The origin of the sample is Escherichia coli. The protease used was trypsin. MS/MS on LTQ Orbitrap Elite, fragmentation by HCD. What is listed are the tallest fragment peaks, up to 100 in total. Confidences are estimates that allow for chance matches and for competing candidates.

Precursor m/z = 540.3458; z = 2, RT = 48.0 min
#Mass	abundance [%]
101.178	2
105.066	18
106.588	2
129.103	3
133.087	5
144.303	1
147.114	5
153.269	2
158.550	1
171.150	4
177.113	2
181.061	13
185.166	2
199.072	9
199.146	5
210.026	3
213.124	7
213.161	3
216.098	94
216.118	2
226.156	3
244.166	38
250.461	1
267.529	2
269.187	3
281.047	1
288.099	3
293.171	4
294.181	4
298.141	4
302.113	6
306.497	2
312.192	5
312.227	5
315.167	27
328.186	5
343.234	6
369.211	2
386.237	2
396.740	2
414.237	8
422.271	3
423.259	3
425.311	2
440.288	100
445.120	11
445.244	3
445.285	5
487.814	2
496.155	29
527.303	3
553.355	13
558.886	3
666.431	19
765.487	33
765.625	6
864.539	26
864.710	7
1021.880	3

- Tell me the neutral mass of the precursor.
  Multiplying (m/z − 1.00728) by 2 gives a neutral mass of 1078.677 Da.

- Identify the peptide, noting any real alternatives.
  1. SQVVLLPPVK 0.95

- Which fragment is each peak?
  y1-18 (129.103) | y1 (147.114) | internal-VV-28 (171.150) | internal-VL-28 (185.166) | b2-17 (199.072) | internal-VV (199.146) | internal-VL (213.161) | b2 (216.098) | internal-PPV (294.181) | b3-17 (298.141) | internal-VVL (312.227) | b3 (315.167) | y3 (343.234) | a4 (386.237) | b4 (414.237) | y4-18 (422.271) | y4-17 (423.259) | internal-VVLL (425.311) | y4 (440.288)

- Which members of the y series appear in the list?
  y1, y3 and y4.

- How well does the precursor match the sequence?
  Using the theoretical m/z of 540.3448, one obtains an error of +1.9 ppm.